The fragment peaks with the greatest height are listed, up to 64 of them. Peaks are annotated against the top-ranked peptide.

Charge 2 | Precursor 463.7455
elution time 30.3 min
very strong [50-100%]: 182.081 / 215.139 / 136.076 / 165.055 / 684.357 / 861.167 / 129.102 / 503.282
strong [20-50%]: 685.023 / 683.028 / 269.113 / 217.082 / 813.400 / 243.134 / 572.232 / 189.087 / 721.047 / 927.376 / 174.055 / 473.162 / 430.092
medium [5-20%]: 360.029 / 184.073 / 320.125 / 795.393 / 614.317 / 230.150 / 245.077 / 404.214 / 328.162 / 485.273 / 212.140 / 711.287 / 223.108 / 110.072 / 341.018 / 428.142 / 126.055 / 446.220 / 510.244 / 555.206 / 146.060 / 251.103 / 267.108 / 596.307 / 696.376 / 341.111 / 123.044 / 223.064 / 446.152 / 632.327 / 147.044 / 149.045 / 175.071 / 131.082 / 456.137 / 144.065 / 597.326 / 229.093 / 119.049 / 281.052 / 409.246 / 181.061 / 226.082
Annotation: immonium Y (136.076) | y1 (182.081) | a2 (215.139) | b2 (243.134) | internal SSTK (404.214) | y3 (409.246) | y5 (597.326) | y6 (684.357) | y7-H2O (795.393) | y7 (813.400)
Putative peptide: IESSTKVY
Estimated confidence: confident, 99%
Chemical formula: C41H67N9O15; Theoretical neutral mass: 925.4757 Da; Precursor error: +0.8 ppm; Share of listed intensity explained: 30%; Backbone bonds with an ion: 5 of 7; Protein: Putative lipid scramblase CLPTM1 (CLPTM1, O96005); Taxon: Homo sapiens; Observed mass: 925.476 Da; Residues the ladder does not order: S4-T5, K6-V7

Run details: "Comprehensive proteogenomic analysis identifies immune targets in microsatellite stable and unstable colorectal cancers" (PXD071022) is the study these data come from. Derived from Homo sapiens. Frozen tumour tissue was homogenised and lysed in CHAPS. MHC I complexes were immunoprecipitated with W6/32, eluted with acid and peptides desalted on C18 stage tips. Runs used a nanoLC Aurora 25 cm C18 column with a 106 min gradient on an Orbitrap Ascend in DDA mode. Conditions of this sample: material: primary tumor tissue (large intestine); clinical group: colorectal adenocarcinoma; extract: HLA class I peptides (W6/32 immunoprecipitation). Which protease was used? None; the peptides were measured undigested. Instrument: Orbitrap Ascend.